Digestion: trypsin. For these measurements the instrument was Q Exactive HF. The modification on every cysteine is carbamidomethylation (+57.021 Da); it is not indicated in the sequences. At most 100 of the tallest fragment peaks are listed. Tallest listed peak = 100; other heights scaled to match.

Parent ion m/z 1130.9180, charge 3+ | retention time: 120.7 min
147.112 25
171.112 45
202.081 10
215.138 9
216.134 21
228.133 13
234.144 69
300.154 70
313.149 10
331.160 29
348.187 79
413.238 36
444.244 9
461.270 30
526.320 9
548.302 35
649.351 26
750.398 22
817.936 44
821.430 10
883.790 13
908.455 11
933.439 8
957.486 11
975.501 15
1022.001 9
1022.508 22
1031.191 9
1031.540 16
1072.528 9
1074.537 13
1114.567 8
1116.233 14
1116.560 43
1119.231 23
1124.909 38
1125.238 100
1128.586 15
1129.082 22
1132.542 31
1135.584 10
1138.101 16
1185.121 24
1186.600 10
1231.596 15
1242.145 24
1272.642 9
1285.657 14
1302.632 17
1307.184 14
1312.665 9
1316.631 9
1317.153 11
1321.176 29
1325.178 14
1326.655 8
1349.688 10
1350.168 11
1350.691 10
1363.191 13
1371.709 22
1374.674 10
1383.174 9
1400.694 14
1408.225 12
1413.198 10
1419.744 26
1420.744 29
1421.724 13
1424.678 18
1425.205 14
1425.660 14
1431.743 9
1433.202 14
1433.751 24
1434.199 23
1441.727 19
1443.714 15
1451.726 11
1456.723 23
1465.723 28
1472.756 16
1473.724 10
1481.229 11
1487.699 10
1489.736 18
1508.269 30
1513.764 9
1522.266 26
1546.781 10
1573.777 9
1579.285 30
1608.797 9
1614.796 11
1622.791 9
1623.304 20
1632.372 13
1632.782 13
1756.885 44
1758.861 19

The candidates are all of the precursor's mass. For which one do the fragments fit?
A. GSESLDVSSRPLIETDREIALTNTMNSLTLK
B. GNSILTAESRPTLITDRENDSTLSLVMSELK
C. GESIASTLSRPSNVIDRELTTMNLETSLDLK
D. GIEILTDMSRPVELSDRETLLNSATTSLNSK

GIEILTDMSRPVELSDRETLLNSATTSLNSK, option D. For the b and y ions, the match counts are 2 for A, 3 for B, 4 for C and 34 for D.

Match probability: 99%
What each peak is:
y1 147.112
y2 234.144
y3 348.187
y4 461.270
y5 548.302
y6 649.351
y7 750.398
y8 821.430
y9 908.455
y10 1022.508
y11 1135.584
y15 2+ 817.936
y18 2+ 975.501
y21 2+ 1138.101
y24 2+ 1325.178
y26 2+ 1433.202
y27 2+ 1489.736
b2 171.112
b3 300.154
b4 413.238
b5 526.320
b10 1116.560
b13 1441.727
b16 1756.885
b20 2+ 1128.586
b21 2+ 1185.121
b22 2+ 1242.145
b23 2+ 1285.657
b24 2+ 1321.176
b25 2+ 1371.709
b27 2+ 1465.723
b28 2+ 1522.266
b29 2+ 1579.285
b30 2+ 1622.791
y2-H2O 216.134
y3-NH3 331.160
y4-NH3 444.244
y21-H2O 2+ 1129.082
y26-NH3 2+ 1424.678
y27-NH3 2+ 1481.229
b24-NH3 2+ 1312.665
b25-NH3 2+ 1363.191
b26-H2O 2+ 1413.198
b27-H2O 2+ 1456.723
b28-NH3 2+ 1513.764
prec-H2O 3+ 1124.909
prec-NH3 3+ 1125.238
int. NS 202.081
int. LT 215.138
int. LN 228.133
b30 2+ M+1 1623.304